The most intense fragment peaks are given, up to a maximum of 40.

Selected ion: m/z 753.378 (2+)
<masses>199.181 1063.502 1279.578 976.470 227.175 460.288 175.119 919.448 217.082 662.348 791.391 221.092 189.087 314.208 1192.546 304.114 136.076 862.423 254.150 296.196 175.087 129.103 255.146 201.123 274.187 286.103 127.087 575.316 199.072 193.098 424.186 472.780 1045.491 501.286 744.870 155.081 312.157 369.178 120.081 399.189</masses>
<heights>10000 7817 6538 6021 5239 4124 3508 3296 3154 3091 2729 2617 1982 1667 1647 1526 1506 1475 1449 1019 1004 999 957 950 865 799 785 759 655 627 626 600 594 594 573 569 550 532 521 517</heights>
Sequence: LLSESGGAESDSVVR [99%]
Elemental formula: C61H104N18O26; Theoretical neutral mass: 1504.7369 Da; Source protein: Thioredoxin (PTSG_03928, F2U7A3); Taxon: Salpingoeca rosetta; Neutral mass: 1504.741 Da; Residues whose order the peaks leave open: S12-V13
Ion assignments: y_1 (175.12), y_2 (274.19), y_4 (460.29), y_5 (575.32), y_6 (662.35), y_7 (791.39), y_8 (862.42), y_9 (919.45), y_10 (976.47), y_11 (1063.50), y_12 (1192.55), y_13 (1279.58), b_2 (227.18), b_3 (314.21), y_11-H2O (1045.49), b_3-H2O (296.20), a_2 (199.18), precursor-NH3^2 (744.87), int SE-CO (189.09), int SE-H2O (199.07), int LS (201.12), int SE (217.08), int SES-H2O (286.10), int SES (304.11)

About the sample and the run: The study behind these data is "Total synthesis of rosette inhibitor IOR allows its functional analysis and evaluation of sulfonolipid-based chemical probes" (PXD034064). The digesting enzyme was trypsin.